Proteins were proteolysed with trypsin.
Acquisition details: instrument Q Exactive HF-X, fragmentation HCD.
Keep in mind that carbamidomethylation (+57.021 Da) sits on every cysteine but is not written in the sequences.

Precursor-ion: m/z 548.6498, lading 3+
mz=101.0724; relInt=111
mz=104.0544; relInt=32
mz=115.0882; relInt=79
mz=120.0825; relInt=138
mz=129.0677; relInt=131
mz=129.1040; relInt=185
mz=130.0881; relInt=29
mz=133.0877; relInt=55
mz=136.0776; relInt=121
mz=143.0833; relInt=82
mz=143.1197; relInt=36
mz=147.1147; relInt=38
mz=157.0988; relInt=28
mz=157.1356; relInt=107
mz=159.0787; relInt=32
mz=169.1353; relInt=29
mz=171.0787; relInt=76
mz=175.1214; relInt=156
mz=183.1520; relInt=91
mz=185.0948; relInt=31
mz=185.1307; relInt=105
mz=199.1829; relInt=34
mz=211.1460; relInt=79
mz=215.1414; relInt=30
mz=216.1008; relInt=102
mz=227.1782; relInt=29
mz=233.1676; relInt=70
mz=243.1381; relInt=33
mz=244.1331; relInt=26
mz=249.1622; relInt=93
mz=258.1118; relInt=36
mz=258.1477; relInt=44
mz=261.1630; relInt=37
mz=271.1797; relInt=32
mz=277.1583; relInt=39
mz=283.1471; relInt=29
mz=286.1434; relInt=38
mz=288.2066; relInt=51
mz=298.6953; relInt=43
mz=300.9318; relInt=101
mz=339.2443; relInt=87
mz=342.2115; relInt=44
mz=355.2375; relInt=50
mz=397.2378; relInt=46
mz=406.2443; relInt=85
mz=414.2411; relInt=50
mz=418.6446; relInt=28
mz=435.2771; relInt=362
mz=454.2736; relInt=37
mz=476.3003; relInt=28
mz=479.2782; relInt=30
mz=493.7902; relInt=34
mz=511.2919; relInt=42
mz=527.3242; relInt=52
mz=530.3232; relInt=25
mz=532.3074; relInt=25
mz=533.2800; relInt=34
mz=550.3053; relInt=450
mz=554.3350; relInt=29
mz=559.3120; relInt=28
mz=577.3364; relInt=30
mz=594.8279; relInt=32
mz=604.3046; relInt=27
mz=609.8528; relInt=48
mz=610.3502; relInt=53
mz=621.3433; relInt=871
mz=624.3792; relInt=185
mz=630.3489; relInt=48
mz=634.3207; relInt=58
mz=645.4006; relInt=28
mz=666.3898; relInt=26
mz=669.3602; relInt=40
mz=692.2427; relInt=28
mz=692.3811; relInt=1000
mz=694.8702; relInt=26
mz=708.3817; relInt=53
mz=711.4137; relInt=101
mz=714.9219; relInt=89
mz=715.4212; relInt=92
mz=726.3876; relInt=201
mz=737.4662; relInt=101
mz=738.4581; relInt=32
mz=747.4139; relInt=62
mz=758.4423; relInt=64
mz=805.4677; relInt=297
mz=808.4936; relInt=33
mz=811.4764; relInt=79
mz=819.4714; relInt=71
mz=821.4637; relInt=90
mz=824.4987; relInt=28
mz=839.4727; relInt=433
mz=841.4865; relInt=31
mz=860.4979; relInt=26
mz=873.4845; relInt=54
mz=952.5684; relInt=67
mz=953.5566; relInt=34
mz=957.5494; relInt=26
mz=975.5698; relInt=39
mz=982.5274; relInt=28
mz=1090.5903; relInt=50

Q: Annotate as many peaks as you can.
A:
mz,ion
175.12,y1
288.21,y2
435.28,y3
550.31,y4
621.34,y5
692.38,y6
805.47,y7
975.57,y9
609.85,y11^2+
666.39,y12^2+
714.92,y13^2+
758.44,y14^2+
129.07,b2
216.10,b3
554.34,b6
669.36,b7
726.39,b8
839.47,b9
271.18,y2-NH3
533.28,y4-NH3
708.38,b8-H2O
821.46,b9-H2O
101.07,a2
811.48,a9
115.09,internal AA-CO
143.08,internal AA
157.10,internal SP-CO
157.14,internal LA-CO
159.08,internal AS
183.15,internal PL-CO
185.09,internal SP
185.13,internal LA
199.18,internal IL-CO
211.15,internal PL
227.18,internal IL
233.17,internal FL-CO
244.13,internal KD
258.11,internal AAD
261.16,internal FL
286.14,internal DGI
339.24,internal PLK
355.24,internal GILA
414.24,internal LKDG
454.27,internal PLKD
511.29,internal PLKDG
624.38,internal PLKDGI
120.08,imm. F
610.35,y11^2+ M+1
715.42,y13^2+ M+1

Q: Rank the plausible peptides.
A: GASPLKDGILAADFLR
Confidence: 0.99
Alternative assignments: none found

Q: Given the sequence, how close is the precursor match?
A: theoretical_mz=548.6420; error=+14.2 ppm.

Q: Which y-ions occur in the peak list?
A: y1, y2, y3, y4, y5, y6, y7, y9, y11, y12, y13 and y14.

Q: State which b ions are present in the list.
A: b2, b3, b6, b7, b8 and b9.